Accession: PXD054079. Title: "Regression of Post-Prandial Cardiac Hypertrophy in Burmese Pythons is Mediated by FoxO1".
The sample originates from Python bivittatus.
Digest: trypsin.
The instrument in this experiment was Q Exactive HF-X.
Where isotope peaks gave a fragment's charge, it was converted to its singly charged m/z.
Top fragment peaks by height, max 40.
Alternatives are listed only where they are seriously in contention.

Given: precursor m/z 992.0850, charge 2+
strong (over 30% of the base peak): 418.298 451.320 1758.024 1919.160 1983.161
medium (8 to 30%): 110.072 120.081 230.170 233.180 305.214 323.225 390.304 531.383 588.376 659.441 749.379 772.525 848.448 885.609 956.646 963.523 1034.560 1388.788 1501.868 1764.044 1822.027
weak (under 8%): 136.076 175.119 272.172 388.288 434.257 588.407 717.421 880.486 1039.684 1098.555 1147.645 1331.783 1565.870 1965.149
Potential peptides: {"(tmtpro)-ILGALIAM(ox)YEHK(tmtpro)": "confident, 99%"}
PTMs: a TMTpro tag on the N-terminus, oxidation on M8 and a TMTpro tag on K12 | Molecular formula: C79[13C]14H153N17[15N]4O23S | Monoisotopic mass: 1982.1520 Da | Mass error: +1.7 ppm | Bond coverage: 11 of 11 | Source protein: Glucose-6-phosphate isomerase (GPI, A0A9F2WK37) | Protein positions: 459-470 | Neutral mass: 1982.155 Da | Specificity: one end was not made by the enzyme | Order not fixed by the main ion series: none
Labelled peaks:
451.320	y1
588.376	y2
717.421	y3
880.486	y4
1098.555	y6
1565.870	y11
418.298	b1
531.383	b2
588.407	b3
659.441	b4
772.525	b5
885.609	b6
956.646	b7
963.523	y5-CH4SO
1034.560	y6-CH4SO
1147.645	y7-CH4SO
1388.788	y10-CH4SO
1501.868	y11-CH4SO
1039.684	b8-CH4SO
1331.783	b10-CH4SO
390.304	a1
1983.161	precursor
110.072	Imm-H
136.076	Imm-Y
305.214	cleaved tag